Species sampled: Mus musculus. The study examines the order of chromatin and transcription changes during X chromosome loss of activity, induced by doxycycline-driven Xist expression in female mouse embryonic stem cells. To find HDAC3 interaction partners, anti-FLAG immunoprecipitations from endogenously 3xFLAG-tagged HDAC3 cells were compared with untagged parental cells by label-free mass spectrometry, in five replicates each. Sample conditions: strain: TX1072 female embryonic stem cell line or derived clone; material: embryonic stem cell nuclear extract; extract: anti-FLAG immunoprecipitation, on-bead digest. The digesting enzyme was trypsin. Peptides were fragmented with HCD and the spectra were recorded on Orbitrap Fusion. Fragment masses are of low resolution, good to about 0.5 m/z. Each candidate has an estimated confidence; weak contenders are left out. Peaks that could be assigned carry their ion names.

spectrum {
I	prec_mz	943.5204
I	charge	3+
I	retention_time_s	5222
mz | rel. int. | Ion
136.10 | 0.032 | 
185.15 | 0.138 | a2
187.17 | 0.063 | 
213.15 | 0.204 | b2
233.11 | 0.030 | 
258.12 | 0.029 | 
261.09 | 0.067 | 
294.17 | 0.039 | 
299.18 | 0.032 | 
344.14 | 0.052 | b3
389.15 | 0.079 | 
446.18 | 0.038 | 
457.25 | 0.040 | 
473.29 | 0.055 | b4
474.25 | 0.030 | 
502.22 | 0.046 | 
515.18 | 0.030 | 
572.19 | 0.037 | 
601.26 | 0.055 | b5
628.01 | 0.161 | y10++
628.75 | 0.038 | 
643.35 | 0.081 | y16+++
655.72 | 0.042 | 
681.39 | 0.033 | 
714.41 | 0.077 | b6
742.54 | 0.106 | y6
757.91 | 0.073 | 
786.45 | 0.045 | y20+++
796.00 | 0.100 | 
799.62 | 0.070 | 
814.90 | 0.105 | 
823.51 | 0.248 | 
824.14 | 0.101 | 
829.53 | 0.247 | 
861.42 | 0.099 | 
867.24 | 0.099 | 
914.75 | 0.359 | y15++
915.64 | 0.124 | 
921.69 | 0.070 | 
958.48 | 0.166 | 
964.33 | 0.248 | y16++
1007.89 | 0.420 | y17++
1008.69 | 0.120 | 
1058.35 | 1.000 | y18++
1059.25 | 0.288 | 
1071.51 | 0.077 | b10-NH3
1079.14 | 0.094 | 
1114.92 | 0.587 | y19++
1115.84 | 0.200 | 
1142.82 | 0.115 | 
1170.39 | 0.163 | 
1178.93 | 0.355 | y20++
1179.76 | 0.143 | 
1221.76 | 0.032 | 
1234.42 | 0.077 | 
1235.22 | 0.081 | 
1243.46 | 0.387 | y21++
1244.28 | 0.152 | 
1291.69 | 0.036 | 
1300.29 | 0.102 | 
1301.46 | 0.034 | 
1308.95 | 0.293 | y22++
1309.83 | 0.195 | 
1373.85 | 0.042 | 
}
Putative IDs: {"VLMEQLTSVSEELDVRKEEVLILR": "99%"}
Chemical formula: C123H214N32O41S; Calculated monoisotopic mass: 2827.5365 Da; Explained intensity: 54%; Cleavages seen: 10 of 23; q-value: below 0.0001; Protein match: Unconventional myosin-Va (Myo5a, Q99104); Residues: 1247-1270; Species: Mus musculus; Residues the ladder does not order: V1-L2, S10-D14, V15-E18, E19-R24